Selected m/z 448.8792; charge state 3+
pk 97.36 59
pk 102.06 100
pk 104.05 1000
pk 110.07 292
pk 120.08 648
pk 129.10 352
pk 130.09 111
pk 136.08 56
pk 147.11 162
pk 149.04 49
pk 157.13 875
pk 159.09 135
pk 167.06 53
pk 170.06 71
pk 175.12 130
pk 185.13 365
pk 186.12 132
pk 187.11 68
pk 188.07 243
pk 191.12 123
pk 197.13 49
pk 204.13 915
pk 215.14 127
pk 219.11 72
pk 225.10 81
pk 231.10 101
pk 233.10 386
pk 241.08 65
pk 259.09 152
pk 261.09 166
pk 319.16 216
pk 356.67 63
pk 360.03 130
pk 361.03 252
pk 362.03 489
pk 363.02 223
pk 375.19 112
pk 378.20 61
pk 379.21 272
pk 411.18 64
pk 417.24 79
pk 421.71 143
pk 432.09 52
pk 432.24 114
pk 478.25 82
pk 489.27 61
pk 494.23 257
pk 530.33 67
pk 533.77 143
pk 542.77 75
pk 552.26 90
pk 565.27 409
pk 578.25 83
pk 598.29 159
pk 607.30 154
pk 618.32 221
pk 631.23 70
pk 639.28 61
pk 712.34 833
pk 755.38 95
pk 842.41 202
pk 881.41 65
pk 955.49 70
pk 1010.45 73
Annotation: 147.11: y1, 204.13: y2, 319.16: y3, 432.24: y4, 618.32: y5, 755.38: y6, 378.20: y6++, 842.41: y7, 421.71: y7++, 955.49: y8, 478.25: y8++, 542.77: y9++, 607.30: y10++, 261.09: b2, 129.10: y1-H2O, 130.09: y1-NH3, 186.12: y2-H2O, 187.11: y2-NH3, 533.77: y9-H2O++, 598.29: y10-H2O++, 233.10: a2, 411.18: SHW internal, 552.26: HWID internal, 102.06: imm E, 104.05: imm M, 110.07: imm H, 159.09: imm W
Sequence: MEELSHWIDGK (prob. 0.99)
PTMs: none | Mass error: -1.6 ppm | Share of listed intensity explained: 45% | Cleavages seen: 10 of 10 | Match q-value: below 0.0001 | Protein: methylmalonate-semialdehyde dehydrogenase (CoA acylating) (Pden_4479, A1BAJ9) | Residues: 1-11 | Organism: Paracoccus denitrificans | Neutral mass: 1343.616 Da | Residues whose order the peaks leave open: none
Probably co-isolated: ALFADGFR, 2+, precursor 448.73. Ions: 175.12: y1, 185.13: b2, 379.21: y3, 494.23: y4, 565.27: y5, 712.34: y6

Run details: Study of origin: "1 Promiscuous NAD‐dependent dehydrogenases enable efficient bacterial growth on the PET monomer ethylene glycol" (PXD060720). Origin (species): Paracoccus denitrificans SD1. The sample was digested using trypsin. The measurements used Orbitrap Exploris 480 as the mass spectrometer and HCD for fragmentation.